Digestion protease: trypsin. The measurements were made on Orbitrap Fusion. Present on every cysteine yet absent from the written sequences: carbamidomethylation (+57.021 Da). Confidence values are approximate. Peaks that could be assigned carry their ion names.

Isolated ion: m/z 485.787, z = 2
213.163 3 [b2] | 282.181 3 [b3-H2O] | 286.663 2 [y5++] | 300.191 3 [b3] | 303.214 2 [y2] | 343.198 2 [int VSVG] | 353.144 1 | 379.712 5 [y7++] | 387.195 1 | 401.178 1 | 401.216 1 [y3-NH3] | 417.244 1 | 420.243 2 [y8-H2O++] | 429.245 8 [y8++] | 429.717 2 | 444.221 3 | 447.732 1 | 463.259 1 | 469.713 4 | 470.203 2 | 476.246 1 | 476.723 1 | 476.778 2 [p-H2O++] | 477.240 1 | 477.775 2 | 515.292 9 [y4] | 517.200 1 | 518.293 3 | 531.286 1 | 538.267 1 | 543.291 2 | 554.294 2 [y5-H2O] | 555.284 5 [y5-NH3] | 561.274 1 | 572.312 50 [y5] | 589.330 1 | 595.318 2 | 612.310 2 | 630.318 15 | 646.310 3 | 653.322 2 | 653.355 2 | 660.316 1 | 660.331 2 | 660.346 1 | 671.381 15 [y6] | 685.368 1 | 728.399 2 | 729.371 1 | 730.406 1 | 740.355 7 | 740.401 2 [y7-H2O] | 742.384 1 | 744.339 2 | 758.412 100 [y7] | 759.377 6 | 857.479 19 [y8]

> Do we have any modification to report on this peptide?
No, there is none to report.

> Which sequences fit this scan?
- IVSVGPDRK, 99%

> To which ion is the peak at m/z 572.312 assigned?
m/z 572.312 is assigned as y5, that is, the last 5 residues (GPDRK), charge 1+.

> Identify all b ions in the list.
b2 and b3.